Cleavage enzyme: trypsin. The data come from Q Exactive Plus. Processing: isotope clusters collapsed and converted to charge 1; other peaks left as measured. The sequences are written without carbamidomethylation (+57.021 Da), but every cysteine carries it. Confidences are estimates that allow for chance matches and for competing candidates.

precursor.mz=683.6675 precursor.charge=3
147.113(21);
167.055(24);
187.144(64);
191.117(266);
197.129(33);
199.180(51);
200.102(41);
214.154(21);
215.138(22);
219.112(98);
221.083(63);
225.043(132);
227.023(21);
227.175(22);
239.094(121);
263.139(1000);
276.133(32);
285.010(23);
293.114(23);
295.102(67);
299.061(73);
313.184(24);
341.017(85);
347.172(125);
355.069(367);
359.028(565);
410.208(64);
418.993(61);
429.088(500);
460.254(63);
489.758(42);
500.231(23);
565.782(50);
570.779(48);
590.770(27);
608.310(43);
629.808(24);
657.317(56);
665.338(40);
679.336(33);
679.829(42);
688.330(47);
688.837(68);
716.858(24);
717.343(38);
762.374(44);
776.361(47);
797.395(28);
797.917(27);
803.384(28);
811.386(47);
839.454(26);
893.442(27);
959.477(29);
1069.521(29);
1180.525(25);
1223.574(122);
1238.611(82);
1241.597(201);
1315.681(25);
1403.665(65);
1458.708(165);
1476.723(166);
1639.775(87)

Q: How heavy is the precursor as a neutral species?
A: 2047.981 Da; that is (m/z − 1.00728) times 3.

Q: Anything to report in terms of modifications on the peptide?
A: Negative.

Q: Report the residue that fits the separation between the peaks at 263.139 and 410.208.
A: Delta = 147.069; match: phenylalanine (F) (residue mass 147.068).

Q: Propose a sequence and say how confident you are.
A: FAQLVQDHEVAHTYFPF
Estimated confidence: 99%
Not ruled out: nothing close

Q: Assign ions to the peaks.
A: y2 (263.139), y3 (410.208), y6 (811.386), b2 (219.112), b3 (347.172), b4 (460.254), b11 (1238.611), b12++ (688.330), b13 (1476.723), b14 (1639.775), b12-H2O++ (679.336), b12-NH3++ (679.829), b13-H2O (1458.708), a2 (191.117), internal AQL (313.184), b12++ isotope (688.837)

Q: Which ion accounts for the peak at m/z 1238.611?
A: m/z 1238.611 is identified as b11, representing the first 11 residues (FAQLVQDHEVA), charge 1+.